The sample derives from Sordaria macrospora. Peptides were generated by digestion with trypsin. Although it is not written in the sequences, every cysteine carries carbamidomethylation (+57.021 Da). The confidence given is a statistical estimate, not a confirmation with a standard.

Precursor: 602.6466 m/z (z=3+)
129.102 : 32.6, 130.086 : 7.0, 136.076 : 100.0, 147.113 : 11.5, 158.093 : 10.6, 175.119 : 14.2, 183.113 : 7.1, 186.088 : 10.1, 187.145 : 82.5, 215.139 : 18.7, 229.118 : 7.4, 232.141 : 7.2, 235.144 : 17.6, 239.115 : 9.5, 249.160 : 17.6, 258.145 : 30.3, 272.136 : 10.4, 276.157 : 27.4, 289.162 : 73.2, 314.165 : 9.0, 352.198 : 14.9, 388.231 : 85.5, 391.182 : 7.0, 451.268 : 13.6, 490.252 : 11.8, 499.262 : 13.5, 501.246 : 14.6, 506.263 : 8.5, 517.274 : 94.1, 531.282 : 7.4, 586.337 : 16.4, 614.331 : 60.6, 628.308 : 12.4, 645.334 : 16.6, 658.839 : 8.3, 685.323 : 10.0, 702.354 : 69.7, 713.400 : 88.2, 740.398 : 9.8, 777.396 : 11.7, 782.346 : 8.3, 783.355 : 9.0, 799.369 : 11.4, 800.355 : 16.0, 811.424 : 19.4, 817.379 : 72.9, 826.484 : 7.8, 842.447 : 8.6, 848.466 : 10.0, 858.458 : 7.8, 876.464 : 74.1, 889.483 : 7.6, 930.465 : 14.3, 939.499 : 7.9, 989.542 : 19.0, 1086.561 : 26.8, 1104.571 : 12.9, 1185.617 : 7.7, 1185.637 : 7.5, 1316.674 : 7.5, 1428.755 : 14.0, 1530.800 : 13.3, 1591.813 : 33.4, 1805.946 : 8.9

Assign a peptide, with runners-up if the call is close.
1. YVTHLVYLDGQEVGGR (almost certain)

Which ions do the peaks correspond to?
imm Y 136.076, y1-NH3 158.093, y1 175.119, int. GQ 186.088, int. LD 229.118, y2 232.141, a2 235.144, int. TH 239.115, y3-NH3 272.136, y3 289.162, y6-H2O²⁺ 314.165, int. THL 352.198, y4 388.231, int. VTHL 451.268, y5-H2O 499.262, b4 501.246, y5 517.274, a5 586.337, b5 614.331, y6-NH3 628.308, y6 645.334, y7-NH3 685.323, y7 702.354, b6 713.400, y8-H2O 799.369, y8-NH3 800.355, y8 817.379, a7 848.466, b7-H2O 858.458, b7 876.464, y9 930.465, b8 989.542, b9-H2O 1086.561, b9 1104.571
Likely interfering peptide: TLYDKVFQAHIVDEK (3+, m/z 602.65): y1 147.113, b2 215.139, y2 276.157, y3 391.182, y4 490.252, y6 740.398, y12 1428.755, b13 1530.800, y13 1591.813